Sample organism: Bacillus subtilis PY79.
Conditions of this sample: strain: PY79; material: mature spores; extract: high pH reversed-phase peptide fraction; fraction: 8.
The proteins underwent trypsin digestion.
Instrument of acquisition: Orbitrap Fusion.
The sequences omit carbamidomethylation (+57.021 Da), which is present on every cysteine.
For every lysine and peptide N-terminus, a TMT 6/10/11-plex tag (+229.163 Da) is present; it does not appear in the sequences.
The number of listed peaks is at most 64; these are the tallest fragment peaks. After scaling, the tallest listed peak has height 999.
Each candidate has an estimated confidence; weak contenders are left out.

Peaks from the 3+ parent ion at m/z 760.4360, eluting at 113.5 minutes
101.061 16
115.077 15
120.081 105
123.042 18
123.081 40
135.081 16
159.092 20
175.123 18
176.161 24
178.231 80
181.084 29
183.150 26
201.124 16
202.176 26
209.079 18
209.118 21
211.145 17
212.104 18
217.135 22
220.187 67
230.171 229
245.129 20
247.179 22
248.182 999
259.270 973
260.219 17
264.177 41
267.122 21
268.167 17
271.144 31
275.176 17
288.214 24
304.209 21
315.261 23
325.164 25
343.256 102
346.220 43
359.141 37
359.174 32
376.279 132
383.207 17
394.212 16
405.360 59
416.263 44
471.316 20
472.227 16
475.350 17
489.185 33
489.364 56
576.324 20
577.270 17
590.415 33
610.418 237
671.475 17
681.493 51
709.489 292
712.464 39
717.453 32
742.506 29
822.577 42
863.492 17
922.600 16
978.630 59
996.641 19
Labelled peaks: [(376.279, "y1"), (475.350, "y2"), (863.492, "y6"), (343.256, "b1"), (471.316, "b3"), (712.464, "b6"), (922.600, "b8"), (315.261, "a1"), (120.081, "immonium F"), (230.171, "tag ion")]
First choice: IGAIAGPLFEAFMEGAVK [good, 90%]
Monoisotopic mass: 2278.2801 Da
Bonds covered: 7 of 17
Protein match: Acetyl-coenzyme A synthetase (acsA, P39062)
Location: 122-139
Protein's organism: Bacillus subtilis
Measured neutral mass: 2278.286 Da